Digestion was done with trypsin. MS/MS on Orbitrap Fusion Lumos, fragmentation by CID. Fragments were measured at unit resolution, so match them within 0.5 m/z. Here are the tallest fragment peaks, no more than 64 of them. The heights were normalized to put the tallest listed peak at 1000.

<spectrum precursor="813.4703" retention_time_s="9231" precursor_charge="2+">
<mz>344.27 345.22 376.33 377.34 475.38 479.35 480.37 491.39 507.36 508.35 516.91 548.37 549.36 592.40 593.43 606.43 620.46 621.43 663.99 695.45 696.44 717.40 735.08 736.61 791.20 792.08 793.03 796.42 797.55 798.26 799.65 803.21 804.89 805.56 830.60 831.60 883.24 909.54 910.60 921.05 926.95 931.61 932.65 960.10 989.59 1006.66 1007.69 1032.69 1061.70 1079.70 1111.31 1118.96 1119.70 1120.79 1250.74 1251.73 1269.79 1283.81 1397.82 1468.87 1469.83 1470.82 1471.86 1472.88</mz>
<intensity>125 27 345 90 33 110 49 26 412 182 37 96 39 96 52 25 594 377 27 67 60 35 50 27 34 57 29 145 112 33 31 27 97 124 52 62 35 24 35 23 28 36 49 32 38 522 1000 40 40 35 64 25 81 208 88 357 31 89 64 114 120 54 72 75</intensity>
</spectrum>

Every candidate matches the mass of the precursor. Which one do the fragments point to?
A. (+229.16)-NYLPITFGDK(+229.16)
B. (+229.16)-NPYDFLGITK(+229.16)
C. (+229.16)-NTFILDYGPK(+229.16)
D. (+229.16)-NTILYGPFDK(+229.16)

Selected: A, (+229.16)-NYLPITFGDK(+229.16).

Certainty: very high, 99%
Peak assignments: b1 at 344.27; y1 at 376.33; y1 M+1 at 377.34; a2 at 479.35; y2 at 491.39; b2 at 507.36; b2 M+1 at 508.35; y3 at 548.37; y3 M+1 at 549.36; a3 at 592.40; b3 at 620.46; y4 at 695.45; b4 at 717.40; y5 at 796.42; b5 at 830.60; y6 at 909.54; b6 at 931.61; y7-NH3 at 989.59; y7 at 1006.66; b7-NH3 at 1061.70; y8 at 1119.70; b9 at 1250.74